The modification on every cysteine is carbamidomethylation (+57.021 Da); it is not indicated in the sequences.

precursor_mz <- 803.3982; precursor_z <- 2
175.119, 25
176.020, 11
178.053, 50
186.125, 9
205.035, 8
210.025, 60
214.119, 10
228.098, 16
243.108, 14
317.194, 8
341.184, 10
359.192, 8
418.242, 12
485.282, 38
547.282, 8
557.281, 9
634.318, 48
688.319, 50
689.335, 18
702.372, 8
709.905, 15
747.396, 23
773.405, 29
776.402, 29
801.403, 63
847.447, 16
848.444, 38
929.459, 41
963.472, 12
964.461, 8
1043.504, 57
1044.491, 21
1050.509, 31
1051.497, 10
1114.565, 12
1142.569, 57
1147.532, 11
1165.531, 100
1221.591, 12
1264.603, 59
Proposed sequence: QNVVDSDTISETAAR, probable
Chemical formula: C64H108N20O28; Theoretical neutral mass: 1604.7642 Da; Intensity explained: 37%; Backbone bonds with an ion: 12 of 14; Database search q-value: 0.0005; From protein: Heat shock protein 104 (HSP104, P31539); Position in protein: 538-552; Taxon: Saccharomyces cerevisiae; Observed mass: 1604.782 Da; Order taken from the database: Q1-N2
Fragment ions:
m/z 175.12: y(1)
m/z 317.19: y(3)
m/z 418.24: y(4)
m/z 547.28: y(5)
m/z 634.32: y(6)
m/z 747.40: y(7)
m/z 848.44: y(8)
m/z 963.47: y(9)
m/z 1050.51: y(10)
m/z 1165.53: y(11)
m/z 1264.60: y(12)
m/z 243.11: b(2)
m/z 1147.53: y(11)-H2O

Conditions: The study covers Chlamydomonas reinhardtii and Saccharomyces cerevisiae. Conditions of this sample: material: cell lysate; medium: full medium with 2% glucose; extract: GFP-Trap co-immunoprecipitation, on-bead tryptic digest. The digestion used trypsin. The instrument in this experiment was Q Exactive HF. Processing: isotope clusters collapsed and converted to charge 1; other peaks left as measured.